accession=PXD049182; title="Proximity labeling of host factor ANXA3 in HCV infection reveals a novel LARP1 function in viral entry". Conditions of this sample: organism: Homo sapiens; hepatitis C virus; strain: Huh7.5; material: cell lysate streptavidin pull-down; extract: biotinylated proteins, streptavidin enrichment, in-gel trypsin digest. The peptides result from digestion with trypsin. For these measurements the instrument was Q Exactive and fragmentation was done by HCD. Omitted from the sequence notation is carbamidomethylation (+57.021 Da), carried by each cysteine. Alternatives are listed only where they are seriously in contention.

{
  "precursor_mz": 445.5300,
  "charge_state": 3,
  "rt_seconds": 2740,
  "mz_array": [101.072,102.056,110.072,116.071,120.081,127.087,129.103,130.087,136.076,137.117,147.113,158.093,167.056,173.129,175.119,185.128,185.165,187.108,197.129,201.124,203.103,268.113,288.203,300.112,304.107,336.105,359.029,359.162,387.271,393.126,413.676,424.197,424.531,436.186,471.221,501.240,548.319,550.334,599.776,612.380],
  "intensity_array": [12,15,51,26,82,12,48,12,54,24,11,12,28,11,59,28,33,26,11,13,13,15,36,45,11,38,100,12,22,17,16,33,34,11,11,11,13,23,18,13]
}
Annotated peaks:
175.119 → y1 +R
288.203 → y2 +I
387.271 → y3 +V
550.334 → y4 +Y
501.240 → y8^2
158.093 → y1-NH3
424.197 → parent-CH4SO^3
136.076 → immonium Y
424.531 → parent-CH4SO^3 13C
Rank 1: M[Oxidation]ADALDNYVIR, carrying a calcium ion in place of two protons (+37.947 Da) at an undetermined site - highly likely, 90%
Precursor neutral mass: 1333.568 Da